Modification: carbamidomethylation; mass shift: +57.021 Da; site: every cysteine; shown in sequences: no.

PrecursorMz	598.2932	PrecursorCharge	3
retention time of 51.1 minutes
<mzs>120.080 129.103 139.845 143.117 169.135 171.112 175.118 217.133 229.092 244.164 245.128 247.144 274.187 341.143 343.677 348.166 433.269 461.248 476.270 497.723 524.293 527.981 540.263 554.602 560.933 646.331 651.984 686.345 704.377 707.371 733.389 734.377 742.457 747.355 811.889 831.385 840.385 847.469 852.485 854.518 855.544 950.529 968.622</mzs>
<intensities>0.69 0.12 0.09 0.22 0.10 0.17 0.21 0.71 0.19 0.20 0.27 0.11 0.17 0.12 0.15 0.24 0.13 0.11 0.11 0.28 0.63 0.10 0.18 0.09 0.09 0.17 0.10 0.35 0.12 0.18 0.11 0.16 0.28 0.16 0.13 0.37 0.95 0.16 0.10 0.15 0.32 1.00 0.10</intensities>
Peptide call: LGESDIVIELPEGEVR plus a calcium ion in place of two protons (+37.947 Da), site not determined (good, 90%)
From protein: Vitellogenin-1 (vit-1, P55155); Taxon: Caenorhabditis elegans; Measured neutral mass: 1791.858 Da
Fragment assignments: 840.385 = y15^2; 831.385 = y15-H2O^2; 686.345 = y6; 143.117 = a2; 175.118 = y1; 540.263 = y9^2; 274.187 = y2; 171.112 = b2; 646.331 = y11^2; 747.355 = y13^2; 343.677 = y6^2; 811.889 = y14^2

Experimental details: Origin (species): Caenorhabditis elegans. Sample conditions: material: embryos; treatment: heat stress (26 °C); extract: GFP-Trap immunoprecipitation. Proteins were proteolysed with trypsin. Spectra from Orbitrap Exploris 480, fragmentation method HCD.